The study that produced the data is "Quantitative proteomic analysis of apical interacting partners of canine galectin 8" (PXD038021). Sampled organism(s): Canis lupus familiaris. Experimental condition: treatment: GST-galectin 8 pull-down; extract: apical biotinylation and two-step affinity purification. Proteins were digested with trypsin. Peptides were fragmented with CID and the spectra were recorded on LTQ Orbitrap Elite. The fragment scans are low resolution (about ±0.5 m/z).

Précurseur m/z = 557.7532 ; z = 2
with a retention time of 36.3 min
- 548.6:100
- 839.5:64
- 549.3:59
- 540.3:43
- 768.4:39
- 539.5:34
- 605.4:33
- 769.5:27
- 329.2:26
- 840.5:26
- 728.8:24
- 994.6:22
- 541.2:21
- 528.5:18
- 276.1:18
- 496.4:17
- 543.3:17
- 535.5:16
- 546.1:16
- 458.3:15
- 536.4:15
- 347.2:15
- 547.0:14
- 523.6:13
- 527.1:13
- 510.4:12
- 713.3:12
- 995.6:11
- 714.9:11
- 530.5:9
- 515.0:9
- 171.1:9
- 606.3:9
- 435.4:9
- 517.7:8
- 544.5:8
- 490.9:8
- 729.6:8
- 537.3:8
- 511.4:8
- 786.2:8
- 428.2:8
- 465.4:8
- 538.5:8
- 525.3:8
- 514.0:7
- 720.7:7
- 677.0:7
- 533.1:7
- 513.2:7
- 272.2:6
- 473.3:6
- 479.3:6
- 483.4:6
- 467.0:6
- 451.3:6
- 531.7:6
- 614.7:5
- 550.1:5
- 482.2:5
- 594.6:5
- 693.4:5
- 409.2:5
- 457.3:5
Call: C(pam)TAYFEGPR [75%]
Neutral mass: 1113.492 Da
Interpreted peaks: 272.2 -> y2; 276.1 -> b2; 329.2 -> y3 or b3-H2O; 347.2 -> b3; 458.3 -> y4; 482.2 -> a4; 548.6 -> parent-H2O++; 605.4 -> y5; 606.3 -> y5 13C; 768.4 -> y6; 839.5 -> y7; 840.5 -> y7 13C